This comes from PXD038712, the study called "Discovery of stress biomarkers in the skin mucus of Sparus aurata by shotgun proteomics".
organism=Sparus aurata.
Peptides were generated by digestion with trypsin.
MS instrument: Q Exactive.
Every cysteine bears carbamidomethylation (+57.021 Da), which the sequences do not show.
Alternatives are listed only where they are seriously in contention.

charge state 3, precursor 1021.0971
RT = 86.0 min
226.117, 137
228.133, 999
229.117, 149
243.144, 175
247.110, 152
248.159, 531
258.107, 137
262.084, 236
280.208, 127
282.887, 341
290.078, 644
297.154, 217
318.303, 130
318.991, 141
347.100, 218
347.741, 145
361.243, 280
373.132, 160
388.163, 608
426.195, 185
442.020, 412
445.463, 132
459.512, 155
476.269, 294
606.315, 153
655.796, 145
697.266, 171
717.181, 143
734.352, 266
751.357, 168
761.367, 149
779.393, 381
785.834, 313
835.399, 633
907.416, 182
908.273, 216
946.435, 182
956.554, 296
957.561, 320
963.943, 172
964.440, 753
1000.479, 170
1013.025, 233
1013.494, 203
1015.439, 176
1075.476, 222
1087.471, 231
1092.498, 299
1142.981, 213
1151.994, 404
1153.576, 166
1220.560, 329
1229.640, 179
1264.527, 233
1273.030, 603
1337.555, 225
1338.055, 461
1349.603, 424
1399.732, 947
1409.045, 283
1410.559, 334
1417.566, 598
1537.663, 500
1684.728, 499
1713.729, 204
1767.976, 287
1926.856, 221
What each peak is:
248.159,y2 +TK
361.243,y3 +I
476.269,y4 +D
734.352,y6 +EE
835.399,y7 +T
964.440,y8 +E
1092.498,y9 +Q
1220.560,y10 +Q
1349.603,y11 +E
1537.663,y13 +GM
1684.728,y14 +F
1926.856,y16 +NK
963.943,y16++
1273.030,y22++
1337.555,y23++ +E
1417.566,y24++ +C
228.133,b2 +NI
388.163,b3 +C
946.435,y8-H2O
1075.476,y9-NH3
1142.981,y19-NH3++
1264.527,y22-NH3++
1409.045,y24-NH3++
229.117,int. DI
243.144,int. NK
258.107,int. EQ
262.084,int. CE-CO
290.078,int. CE
347.100,int. CEG
373.132,int. EGGE
1338.055,y23++ isotope
Best match: NICEGGEEMDNKFGMEQQETEEDITK (0.99)
Mods: only the fixed ones
Formula: C123H193N33O52S3
Calculated mass: 3060.2634 Da
Cleavages seen: 15 of 25
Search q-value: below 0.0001
Observed mass: 3060.269 Da